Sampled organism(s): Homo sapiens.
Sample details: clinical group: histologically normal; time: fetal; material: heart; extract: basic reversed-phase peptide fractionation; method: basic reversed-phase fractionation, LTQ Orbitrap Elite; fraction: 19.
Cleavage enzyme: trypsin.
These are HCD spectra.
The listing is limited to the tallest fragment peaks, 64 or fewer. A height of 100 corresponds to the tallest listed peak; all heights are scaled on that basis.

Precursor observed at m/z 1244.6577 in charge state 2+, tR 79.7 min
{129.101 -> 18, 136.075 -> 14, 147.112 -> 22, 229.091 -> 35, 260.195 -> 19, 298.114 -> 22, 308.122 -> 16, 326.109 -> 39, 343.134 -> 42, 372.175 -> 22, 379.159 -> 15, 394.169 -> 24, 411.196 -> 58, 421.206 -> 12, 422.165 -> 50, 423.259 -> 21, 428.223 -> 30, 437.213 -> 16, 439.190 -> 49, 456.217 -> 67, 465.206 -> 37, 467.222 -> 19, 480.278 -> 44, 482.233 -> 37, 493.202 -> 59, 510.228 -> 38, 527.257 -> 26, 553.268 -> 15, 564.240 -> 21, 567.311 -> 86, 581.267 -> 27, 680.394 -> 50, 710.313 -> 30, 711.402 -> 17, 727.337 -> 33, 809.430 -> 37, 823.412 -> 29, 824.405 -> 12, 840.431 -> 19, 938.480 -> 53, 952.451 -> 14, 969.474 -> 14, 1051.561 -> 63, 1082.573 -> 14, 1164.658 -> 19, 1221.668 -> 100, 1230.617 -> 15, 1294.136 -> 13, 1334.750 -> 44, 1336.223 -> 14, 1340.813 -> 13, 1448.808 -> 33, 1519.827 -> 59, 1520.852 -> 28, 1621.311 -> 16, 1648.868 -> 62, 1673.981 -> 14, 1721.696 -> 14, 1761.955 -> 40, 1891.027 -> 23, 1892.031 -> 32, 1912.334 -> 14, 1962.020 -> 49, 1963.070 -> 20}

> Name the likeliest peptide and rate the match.
GGNNLAAELEANLGLIEEISGYLK [99%]

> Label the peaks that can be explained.
y1-H2O (129.101), immonium Y (136.075), y1 (147.112), b3 (229.091), y2 (260.195), internal-SGY (308.122), b4-NH3 (326.109), b4 (343.134), internal-ELE (372.175), internal-ISGY (421.206), y3 (423.259), a5 (428.223), b5-NH3 (439.190), b5 (456.217), y4 (480.278), b6-NH3 (510.228), b6 (527.257), y5 (567.311), b7-NH3 (581.267), y6 (680.394), b8-NH3 (710.313), b8 (727.337), y7 (809.430), y8 (938.480), y9 (1051.561), y10 (1164.658), y11 (1221.668), y12 (1334.750), y13 (1448.808), y14 (1519.827), y15 (1648.868), y16 (1761.955), y18 (1962.020)

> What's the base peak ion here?
The identity of the m/z 1221.668 peak is y11: the last 11 residues (GLIEEISGYLK), charge 1+.

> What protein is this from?
Insulin receptor (INSR, P06213), residues 373 to 396.

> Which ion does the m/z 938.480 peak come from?
The identity of the m/z 938.480 peak is y8: the last 8 residues (EEISGYLK), charge 1+.

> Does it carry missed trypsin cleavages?
There are none.